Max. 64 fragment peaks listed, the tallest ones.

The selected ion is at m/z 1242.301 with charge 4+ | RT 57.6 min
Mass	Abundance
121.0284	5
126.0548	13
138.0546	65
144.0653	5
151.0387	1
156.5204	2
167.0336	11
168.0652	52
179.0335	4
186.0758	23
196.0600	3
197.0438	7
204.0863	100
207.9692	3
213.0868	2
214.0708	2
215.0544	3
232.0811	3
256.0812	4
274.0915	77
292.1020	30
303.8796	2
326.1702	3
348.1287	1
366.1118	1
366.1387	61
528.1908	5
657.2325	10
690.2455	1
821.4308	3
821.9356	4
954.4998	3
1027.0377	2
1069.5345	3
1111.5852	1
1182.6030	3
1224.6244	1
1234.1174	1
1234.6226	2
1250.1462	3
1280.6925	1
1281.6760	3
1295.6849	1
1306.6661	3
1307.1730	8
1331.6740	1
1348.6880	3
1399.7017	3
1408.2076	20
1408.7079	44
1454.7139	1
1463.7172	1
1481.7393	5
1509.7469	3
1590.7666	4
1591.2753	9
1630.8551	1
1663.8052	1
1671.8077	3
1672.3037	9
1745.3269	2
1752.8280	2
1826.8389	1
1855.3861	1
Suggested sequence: no peptide assigned

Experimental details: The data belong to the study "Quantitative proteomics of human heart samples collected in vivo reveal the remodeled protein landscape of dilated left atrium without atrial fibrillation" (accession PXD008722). Source species: Homo sapiens. Sample conditions: material: right atrium biopsy; clinical group: mitral valve regurgitation; fraction: 3. The protease here was trypsin. Instrument used: Q Exactive. Fragmentation used: HCD.